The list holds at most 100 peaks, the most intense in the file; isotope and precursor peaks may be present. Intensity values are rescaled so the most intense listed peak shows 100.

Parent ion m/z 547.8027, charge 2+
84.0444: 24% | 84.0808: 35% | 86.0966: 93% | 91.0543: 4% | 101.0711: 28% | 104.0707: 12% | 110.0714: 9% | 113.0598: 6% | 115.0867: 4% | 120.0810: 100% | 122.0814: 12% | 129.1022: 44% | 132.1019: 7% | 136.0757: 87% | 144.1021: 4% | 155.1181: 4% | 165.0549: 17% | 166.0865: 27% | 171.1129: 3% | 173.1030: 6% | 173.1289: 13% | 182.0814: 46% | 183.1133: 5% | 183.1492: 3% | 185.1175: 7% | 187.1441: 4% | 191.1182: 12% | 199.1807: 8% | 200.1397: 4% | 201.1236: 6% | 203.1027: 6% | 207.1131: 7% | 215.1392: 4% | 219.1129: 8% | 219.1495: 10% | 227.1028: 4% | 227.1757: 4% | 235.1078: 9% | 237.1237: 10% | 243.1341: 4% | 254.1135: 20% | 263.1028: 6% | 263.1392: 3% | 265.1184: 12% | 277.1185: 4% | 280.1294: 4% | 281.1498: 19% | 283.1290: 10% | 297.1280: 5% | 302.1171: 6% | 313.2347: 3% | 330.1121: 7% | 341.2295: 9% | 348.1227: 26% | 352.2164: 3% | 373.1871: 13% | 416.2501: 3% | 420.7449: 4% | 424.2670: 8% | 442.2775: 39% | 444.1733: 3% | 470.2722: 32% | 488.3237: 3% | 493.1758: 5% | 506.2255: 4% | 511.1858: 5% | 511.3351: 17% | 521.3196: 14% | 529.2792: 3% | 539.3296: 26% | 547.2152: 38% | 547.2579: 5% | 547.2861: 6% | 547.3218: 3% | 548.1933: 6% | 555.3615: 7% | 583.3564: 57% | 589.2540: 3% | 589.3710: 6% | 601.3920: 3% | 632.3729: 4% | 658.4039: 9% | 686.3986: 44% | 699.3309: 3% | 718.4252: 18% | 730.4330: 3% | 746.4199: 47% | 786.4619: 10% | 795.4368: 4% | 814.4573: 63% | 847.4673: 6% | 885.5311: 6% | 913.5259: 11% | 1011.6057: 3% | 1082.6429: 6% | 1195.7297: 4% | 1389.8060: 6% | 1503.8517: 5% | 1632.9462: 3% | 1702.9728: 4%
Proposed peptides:
- RIATPFQVY, near certain
Theoretical neutral mass: 1093.5920 Da | Precursor error: -1.1 ppm | Protein: Clustered mitochondria protein homolog (CLUH, O75153) | Location: 312-320 | Species: Homo sapiens | Neutral mass: 1093.591 Da
Marked peaks: imm(Q-NH3) at 84.0444 | imm(L/I) at 86.0966 | imm(Q) at 101.0711 | imm(F) at 120.0810 | imm(Y) at 136.0757 | y1 at 182.0814 | y2-H2O at 263.1392 | y2 at 281.1498 | a3 at 313.2347 | b3 at 341.2295 | int(PFQ) at 373.1871 | b4-H2O at 424.2670 | b4 at 442.2775 | a5 at 511.3351 | b5-H2O at 521.3196 | b5 at 539.3296 | a6 at 658.4039 | b6 at 686.3986 | a7 at 786.4619 | b7 at 814.4573 | a8 at 885.5311 | b8 at 913.5259

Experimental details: The study covers Homo sapiens and Human immunodeficiency virus 1. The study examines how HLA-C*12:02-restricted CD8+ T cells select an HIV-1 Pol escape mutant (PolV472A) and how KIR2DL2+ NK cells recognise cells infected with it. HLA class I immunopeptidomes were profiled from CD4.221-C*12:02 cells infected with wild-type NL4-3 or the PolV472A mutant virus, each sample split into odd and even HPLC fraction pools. Protease treatment was omitted before the peptides were measured. Spectra were acquired on Q Exactive HF.